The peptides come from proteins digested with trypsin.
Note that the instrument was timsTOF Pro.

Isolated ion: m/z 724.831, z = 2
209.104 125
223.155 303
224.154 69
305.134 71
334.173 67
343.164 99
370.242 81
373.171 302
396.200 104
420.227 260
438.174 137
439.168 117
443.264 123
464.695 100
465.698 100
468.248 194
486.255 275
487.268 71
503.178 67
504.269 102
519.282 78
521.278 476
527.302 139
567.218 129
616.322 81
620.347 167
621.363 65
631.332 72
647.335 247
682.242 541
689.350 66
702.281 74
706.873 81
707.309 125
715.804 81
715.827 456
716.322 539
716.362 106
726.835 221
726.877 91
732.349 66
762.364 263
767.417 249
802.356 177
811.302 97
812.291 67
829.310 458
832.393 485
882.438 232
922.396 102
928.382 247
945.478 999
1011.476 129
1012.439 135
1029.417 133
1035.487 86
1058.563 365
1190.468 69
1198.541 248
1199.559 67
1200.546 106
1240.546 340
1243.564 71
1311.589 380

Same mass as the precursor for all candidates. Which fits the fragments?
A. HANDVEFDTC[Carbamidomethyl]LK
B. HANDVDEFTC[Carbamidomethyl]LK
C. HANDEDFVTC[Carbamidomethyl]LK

Answer: C
Count of matched b and y ions: 10 for A, 10 for B and 16 for C.

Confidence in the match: very high, 99%
Explained peaks: y3 (420.227) | y4 (521.278) | y5 (620.347) | y6 (767.417) | y7 (882.438) | y8 (1011.476) | y10 (1240.546) | y11 (1311.589) | b2 (209.104) | b4 (438.174) | b5 (567.218) | b6 (682.242) | b7 (829.310) | b8 (928.382) | b8^2 (464.695) | b9 (1029.417) | b3-H2O (305.134) | b7-H2O (811.302) | b7-NH3 (812.291) | precursor-H2O^2 (715.827) | precursor-NH3^2 (716.322)